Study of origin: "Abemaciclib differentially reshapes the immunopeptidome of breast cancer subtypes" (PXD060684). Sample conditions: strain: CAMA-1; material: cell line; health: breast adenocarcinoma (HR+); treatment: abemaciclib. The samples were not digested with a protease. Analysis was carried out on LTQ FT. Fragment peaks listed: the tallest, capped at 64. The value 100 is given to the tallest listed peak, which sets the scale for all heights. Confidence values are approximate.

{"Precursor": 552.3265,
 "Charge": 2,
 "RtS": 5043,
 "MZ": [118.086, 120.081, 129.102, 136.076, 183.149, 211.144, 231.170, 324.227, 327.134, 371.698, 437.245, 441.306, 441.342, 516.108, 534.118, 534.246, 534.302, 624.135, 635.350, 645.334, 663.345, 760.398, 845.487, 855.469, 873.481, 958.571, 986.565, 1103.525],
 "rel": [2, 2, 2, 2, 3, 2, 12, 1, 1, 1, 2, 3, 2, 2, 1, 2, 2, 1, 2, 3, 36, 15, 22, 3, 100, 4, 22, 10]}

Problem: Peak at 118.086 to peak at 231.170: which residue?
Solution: The spacing of 113.084 matches leucine or isoleucine (L/I), whose residue mass is 113.084.

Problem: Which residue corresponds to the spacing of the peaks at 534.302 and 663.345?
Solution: The gap equals 129.043 and corresponds to glutamate (E), which has a residue mass of 129.043.

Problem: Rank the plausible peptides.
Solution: RLYTEPLLV (confidence 99%)

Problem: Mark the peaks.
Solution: 118.086: y1, 231.170: y2, 441.306: y4, 534.302: b4, 663.345: b5, 760.398: b6, 873.481: b7, 437.245: b7++, 986.565: b8, 645.334: b5-H2O, 371.698: b6-H2O++, 855.469: b7-H2O, 635.350: a5, 845.487: a7, 958.571: a8, 183.149: internal PL-CO, 211.144: internal PL, 324.227: internal PLL, 136.076: imm Y